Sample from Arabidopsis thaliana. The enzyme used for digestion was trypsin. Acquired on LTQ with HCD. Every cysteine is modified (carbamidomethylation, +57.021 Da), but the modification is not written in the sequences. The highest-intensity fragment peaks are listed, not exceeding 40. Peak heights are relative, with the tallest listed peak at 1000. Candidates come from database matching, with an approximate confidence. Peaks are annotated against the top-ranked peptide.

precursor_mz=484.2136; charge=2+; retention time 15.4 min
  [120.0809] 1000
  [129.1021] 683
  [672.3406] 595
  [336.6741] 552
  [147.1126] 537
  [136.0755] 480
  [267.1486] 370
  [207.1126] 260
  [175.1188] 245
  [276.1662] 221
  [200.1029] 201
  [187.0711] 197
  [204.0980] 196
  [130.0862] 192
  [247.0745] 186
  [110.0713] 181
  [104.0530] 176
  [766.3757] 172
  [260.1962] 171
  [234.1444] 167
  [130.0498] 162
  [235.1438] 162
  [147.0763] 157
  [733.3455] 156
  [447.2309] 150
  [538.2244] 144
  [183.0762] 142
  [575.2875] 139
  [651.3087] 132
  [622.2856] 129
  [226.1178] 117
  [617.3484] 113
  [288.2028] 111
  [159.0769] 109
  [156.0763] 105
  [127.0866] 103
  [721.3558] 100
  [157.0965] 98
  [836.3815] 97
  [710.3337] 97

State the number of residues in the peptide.
8 residues in total.

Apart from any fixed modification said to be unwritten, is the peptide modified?
No modification to report.

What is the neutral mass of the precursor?
Taking the proton mass 1.00728 off the m/z and then multiplying by 2 gives 966.413 Da.

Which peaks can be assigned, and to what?
147.1126 y1 +K
234.1444 y2 +S
622.2856 y5 +LCD
721.3558 y6 +V
836.3815 y7 +D
247.0745 b2 +MD
129.1021 y1-H2O
130.0862 y1-NH3
104.0530 Imm-M

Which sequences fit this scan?
1. MDVLCDSK (99%)

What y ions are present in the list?
y1, y2, y5, y6 and y7.

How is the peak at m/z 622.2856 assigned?
Assignment for m/z 622.2856: y5, i.e. the last 5 residues (LCDSK), charge 1+.

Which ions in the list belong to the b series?
b2.

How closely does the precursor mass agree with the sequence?
The theoretical m/z is 484.2148, which gives an error of -2.5 ppm.